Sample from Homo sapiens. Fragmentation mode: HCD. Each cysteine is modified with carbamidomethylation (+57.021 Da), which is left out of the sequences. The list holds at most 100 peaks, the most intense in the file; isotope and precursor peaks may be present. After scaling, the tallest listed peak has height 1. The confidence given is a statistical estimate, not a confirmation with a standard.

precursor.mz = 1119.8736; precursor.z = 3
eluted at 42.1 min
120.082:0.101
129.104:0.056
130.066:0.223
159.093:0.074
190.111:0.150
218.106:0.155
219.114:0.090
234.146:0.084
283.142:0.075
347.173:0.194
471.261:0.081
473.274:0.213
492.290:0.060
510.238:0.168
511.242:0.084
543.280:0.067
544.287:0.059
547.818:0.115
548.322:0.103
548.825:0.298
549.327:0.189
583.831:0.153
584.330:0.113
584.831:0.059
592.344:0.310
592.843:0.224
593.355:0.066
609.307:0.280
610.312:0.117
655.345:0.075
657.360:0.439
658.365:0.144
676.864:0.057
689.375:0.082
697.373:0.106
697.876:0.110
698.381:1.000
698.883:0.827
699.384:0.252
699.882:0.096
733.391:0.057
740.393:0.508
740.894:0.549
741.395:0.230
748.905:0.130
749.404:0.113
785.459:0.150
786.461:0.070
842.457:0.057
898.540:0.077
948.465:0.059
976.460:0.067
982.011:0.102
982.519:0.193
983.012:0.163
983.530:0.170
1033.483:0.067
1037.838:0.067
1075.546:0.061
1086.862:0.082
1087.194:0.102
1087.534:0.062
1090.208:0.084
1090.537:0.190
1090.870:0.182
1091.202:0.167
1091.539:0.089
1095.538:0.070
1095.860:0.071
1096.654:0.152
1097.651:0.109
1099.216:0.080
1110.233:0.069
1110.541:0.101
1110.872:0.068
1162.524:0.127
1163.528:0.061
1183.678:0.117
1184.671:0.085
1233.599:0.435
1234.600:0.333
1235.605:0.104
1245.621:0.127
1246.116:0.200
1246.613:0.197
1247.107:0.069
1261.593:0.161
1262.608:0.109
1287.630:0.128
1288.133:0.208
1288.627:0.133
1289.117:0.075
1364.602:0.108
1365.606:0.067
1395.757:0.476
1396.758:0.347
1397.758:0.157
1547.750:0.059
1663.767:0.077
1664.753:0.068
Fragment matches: 234.146 (y2) | 473.274 (y5) | 657.360 (y7) | 785.459 (y8) | 898.540 (y9) | 548.825 (y11^2+) | 1183.678 (y12) | 592.344 (y12^2+) | 1395.757 (y14) | 698.381 (y14^2+) | 748.905 (y15^2+) | 129.104 (y1-18) | 543.280 (y6-17) | 583.831 (y12-17^2+) | 689.375 (y14-18^2+) | 740.393 (y15-17^2+) | 283.142 (internal PAN) | 120.082 (F immonium) | 159.093 (W immonium) | 549.327 (y11^2+ iso1) | 584.330 (y12-17^2+ iso1) | 584.831 (y12-17^2+ iso2) | 592.843 (y12^2+ iso1) | 658.365 (y7 iso1) | 698.883 (y14^2+ iso1) | 699.384 (y14^2+ iso2) | 699.882 (y14^2+ iso3) | 740.894 (y15-17^2+ iso1) | 741.395 (y15-17^2+ iso2) | 749.404 (y15^2+ iso1) | 786.461 (y8 iso1) | 1396.758 (y14 iso1) | 1397.758 (y14 iso2)
Candidates: {"(carb)-FQYVETHGEVCPANWTPDSPTIKPSPAASK": "probable"}
PTMs: carbamylation on the N-terminus; Chemical formula: C149H221N39O48S; Monoisotopic mass: 3356.5772 Da; Share of listed intensity explained: 49%; Source protein: Thioredoxin-dependent peroxide reductase, mitochondrial (PRDX3, P30048); Species: Homo sapiens; Precursor neutral mass: 3356.599 Da